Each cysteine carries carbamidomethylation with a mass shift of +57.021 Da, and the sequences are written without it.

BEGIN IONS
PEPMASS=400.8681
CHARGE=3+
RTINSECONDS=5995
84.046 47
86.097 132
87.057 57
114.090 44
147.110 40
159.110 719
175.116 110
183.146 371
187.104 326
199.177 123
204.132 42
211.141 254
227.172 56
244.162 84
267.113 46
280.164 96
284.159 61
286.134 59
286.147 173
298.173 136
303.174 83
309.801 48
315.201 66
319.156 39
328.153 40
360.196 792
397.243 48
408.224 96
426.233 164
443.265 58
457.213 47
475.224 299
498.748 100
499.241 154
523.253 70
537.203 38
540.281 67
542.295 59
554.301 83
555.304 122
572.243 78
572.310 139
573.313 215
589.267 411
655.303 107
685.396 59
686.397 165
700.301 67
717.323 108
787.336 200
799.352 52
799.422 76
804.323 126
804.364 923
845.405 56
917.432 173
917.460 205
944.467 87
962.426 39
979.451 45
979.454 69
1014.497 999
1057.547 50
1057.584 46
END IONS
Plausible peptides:
1) SVPLSQNDGQR (prob. 0.99)
Mods: none
Calculated mass: 1199.5895 Da
Mass error: -5.8 ppm
Share of listed intensity explained: 66%
Cleavages seen: 9 of 10
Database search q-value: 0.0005
Species: Helicobacter pylori
Fragment annotation: 86.097 imm. L/I | 159.110 a2 | 175.116 y1 | 187.104 b2 | 280.164 internal PLS-H2O | 284.159 b3 | 286.134 y5-H2O^2 | 286.147 y2-NH3 | 298.173 internal PLS | 303.174 y2 | 360.196 y3 | 397.243 b4 | 426.233 internal PLSQ | 457.213 y4-H2O | 475.224 y4 | 498.748 y9-H2O^2 | 499.241 y9-NH3^2 | 572.243 y5-NH3 | 589.267 y5 | 655.303 internal PLSQND | 700.301 y6-NH3 | 717.323 y6 | 787.336 y7-NH3 | 804.364 y7 | 917.432 y8 | 1014.497 y9

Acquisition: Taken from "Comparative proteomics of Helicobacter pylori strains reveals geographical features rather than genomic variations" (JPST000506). The sample: organism: Helicobacter pylori. Proteins were proteolysed with trypsin.